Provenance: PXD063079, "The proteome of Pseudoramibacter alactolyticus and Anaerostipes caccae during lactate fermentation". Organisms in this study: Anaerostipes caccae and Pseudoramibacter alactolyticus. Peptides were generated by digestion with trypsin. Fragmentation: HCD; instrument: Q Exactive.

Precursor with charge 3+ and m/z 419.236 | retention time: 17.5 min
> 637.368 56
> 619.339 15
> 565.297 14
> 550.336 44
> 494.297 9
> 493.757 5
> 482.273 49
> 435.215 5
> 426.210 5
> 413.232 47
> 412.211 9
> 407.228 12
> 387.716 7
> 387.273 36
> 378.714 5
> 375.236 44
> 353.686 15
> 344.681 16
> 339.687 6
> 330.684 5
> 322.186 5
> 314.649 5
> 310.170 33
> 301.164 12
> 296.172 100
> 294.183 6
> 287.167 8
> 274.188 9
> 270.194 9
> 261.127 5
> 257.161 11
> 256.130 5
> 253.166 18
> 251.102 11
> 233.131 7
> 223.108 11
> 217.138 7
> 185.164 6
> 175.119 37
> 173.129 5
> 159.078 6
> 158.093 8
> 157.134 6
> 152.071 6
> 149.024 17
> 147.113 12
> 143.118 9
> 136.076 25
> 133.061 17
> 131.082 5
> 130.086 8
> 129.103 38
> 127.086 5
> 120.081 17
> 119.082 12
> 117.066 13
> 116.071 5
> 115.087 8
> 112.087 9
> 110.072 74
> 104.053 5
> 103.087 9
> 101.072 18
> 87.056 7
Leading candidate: IRPDHSYLVR (confidence 99%)
Formula: C56H90N18O15
Share of listed intensity explained: 55%
Bond coverage: 7 of 9
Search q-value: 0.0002
From protein: S1 RNA binding domain protein (ANACAC_02095, B0MEU5)
Position in protein: 133-142
Taxon: Anaerostipes caccae
Observed mass: 1254.686 Da
Fragment matches: 110.07 H immonium, 112.09 R-NH3 immonium, 127.09 b2-NH3 2+, 136.08 Y immonium, 158.09 y1-NH3, 175.12 y1, 223.11 SY-CO internal, 251.10 SY internal, 253.17 b2-NH3, 257.16 y2-NH3, 270.19 b2, 274.19 y2, 301.16 b5-H2O 2+, 310.17 b5 2+, 344.68 b6-H2O 2+, 353.69 b6 2+, 378.71 y6-H2O 2+, 387.27 y3, 387.72 y6 2+, 413.23 prec-H2O 3+, 426.21 b7-H2O 2+, 435.22 b7 2+, 482.27 b4, 493.76 y8 2+, 550.34 y4, 619.34 b5, 637.37 y5